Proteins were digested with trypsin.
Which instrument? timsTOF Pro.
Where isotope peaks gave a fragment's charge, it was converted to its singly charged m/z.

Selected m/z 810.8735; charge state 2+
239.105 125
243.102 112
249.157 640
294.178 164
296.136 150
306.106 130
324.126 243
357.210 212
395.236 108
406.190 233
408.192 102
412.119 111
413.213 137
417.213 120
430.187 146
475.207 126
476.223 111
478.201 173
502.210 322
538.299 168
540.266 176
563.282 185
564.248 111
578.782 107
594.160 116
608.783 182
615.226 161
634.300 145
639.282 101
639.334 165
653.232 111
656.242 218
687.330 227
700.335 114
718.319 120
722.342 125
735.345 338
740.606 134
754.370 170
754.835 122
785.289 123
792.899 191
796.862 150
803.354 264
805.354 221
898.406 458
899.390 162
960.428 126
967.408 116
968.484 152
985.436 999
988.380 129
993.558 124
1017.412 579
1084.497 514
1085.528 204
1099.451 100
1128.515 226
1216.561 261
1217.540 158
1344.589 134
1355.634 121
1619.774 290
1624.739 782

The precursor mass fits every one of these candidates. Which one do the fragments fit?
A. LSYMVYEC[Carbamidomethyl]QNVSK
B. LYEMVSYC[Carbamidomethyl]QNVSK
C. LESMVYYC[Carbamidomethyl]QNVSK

The answer is LYEMVSYC[Carbamidomethyl]QNVSK, option B.

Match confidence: very strong, 99%
Assigned peaks: 249.157 a2; 406.190 b3; 502.210 int C[Carbamidomethyl]QNV; 718.319 y6-NH3; 735.345 y6; 898.406 y7; 985.436 y8; 1084.497 y9; 1344.589 y11